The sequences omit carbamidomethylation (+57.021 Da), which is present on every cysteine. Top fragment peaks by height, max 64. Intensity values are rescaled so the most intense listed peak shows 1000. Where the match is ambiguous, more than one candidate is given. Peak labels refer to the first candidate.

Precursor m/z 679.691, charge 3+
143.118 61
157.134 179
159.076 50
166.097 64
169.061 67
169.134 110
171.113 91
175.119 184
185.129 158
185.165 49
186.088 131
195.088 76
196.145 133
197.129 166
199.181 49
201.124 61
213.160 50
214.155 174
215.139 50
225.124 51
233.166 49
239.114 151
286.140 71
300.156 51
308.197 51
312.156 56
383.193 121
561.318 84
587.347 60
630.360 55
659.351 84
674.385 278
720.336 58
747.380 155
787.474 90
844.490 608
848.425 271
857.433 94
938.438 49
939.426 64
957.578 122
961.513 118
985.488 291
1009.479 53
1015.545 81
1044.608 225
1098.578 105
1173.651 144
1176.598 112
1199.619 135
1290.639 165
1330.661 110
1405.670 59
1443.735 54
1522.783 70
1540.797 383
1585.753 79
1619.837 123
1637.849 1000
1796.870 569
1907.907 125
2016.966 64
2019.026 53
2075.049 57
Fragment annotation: 175.12 (y1); 214.16 (a2); 225.12 (b2-NH3); 308.20 (PPL internal); 383.19 (b4-NH3); 561.32 (y4); 747.38 (y6); 848.43 (y7); 985.49 (y8); 1098.58 (y9); 1199.62 (y10); 1330.66 (y11); 1443.74 (y12); 1522.78 (y13-H2O); 1540.80 (y13); 1619.84 (y14-H2O); 1637.85 (y14)
Ranking:
1. QIGTPPLMTLHTGEWSIR - 0.99
Modifications: none
Elemental formula: C91H145N25O26S
Calculated mass: 2036.0513 Da
Share of listed intensity explained: 38%
Backbone bonds with an ion: 11 of 17
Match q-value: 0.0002
From protein: Polyketide cyclase (SRIMR7_02440, A0ABY3YTB5)
Species: Streptomyces rimosus

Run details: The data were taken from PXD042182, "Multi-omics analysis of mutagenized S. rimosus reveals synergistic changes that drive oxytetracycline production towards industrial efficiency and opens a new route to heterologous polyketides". Biological source: Streptomyces rimosus subsp. rimosus. Sample conditions: material: cells. Protein digestion was performed with trypsin. Spectra from Q Exactive HF. Multiply charged fragments may be listed at their singly charged m/z, since the data were charge-deconvoluted.